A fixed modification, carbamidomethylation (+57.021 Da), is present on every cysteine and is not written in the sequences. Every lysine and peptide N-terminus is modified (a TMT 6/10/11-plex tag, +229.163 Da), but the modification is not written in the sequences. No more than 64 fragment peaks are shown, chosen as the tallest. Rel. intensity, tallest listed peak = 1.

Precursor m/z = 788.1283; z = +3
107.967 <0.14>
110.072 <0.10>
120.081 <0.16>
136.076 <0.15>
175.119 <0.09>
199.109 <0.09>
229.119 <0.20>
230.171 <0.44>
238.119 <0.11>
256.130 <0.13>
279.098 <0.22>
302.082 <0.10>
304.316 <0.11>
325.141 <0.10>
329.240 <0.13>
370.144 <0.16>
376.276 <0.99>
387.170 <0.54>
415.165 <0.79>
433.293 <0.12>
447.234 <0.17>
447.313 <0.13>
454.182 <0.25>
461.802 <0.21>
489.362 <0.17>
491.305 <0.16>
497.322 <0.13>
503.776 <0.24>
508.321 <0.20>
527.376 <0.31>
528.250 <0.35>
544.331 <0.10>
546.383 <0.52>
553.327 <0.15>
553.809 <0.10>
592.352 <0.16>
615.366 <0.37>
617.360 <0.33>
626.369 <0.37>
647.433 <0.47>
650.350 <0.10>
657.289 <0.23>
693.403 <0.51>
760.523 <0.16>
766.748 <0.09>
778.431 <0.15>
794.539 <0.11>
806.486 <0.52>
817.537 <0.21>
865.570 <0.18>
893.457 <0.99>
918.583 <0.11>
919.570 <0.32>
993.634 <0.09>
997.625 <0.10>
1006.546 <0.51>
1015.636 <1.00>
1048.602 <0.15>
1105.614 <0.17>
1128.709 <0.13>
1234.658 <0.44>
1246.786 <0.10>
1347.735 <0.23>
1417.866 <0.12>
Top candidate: SNLAYDIVQ(+0.98)LPTGLTGIK 0.99
Modifications: deamidation on Q9 | Theoretical neutral mass: 2361.3561 Da | Explained intensity: 51% | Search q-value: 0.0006 | Protein match: Heat shock 70 kDa protein 4 (Hspa4, O88600) | Position in protein: 85-102 | Organism: Rattus norvegicus | Measured neutral mass: 2361.363 Da
What each peak is:
107.967 <0.14> (none)
110.072 <0.10> (none)
120.081 <0.16> (none)
136.076 <0.15> (imm(Y))
175.119 <0.09> (none)
199.109 <0.09> (internal-PT)
229.119 <0.20> (internal-DI)
230.171 <0.44> (whole tag)
238.119 <0.11> (internal-PTG-H2O)
256.130 <0.13> (internal-PTG)
279.098 <0.22> (internal-YD)
302.082 <0.10> (none)
304.316 <0.11> (none)
325.141 <0.10> (none)
329.240 <0.13> (none)
370.144 <0.16> (none)
376.276 <0.99> (y(1))
387.170 <0.54> (none)
415.165 <0.79> (none)
433.293 <0.12> (none)
447.234 <0.17> (none)
447.313 <0.13> (none)
454.182 <0.25> (none)
461.802 <0.21> (none)
489.362 <0.17> (y(2))
491.305 <0.16> (none)
497.322 <0.13> (none)
503.776 <0.24> (none)
508.321 <0.20> (y(8)++)
527.376 <0.31> (none)
528.250 <0.35> (none)
544.331 <0.10> (b(3))
546.383 <0.52> (y(3))
553.327 <0.15> (none)
553.809 <0.10> (none)
592.352 <0.16> (none)
615.366 <0.37> (b(4))
617.360 <0.33> (none)
626.369 <0.37> (none)
647.433 <0.47> (y(4))
650.350 <0.10> (none)
657.289 <0.23> (none)
693.403 <0.51> (none)
760.523 <0.16> (y(5))
766.748 <0.09> (none)
778.431 <0.15> (b(5))
794.539 <0.11> (none)
806.486 <0.52> (none)
817.537 <0.21> (y(6))
865.570 <0.18> (none)
893.457 <0.99> (b(6))
918.583 <0.11> (y(7))
919.570 <0.32> (none)
993.634 <0.09> (none)
997.625 <0.10> (y(8)-H2O)
1006.546 <0.51> (b(7))
1015.636 <1.00> (y(8))
1048.602 <0.15> (none)
1105.614 <0.17> (b(8))
1128.709 <0.13> (y(9))
1234.658 <0.44> (b(9))
1246.786 <0.10> (none)
1347.735 <0.23> (b(10))
1417.866 <0.12> (none)

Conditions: Sample source (organism): Rattus norvegicus. Recorded for this sample: material: adenohypophysis; multiplexed conditions: negative control and GnRH (gonadorelin) treated. Proteolytic enzyme: trypsin. Acquisition: HCD on Q Exactive HF.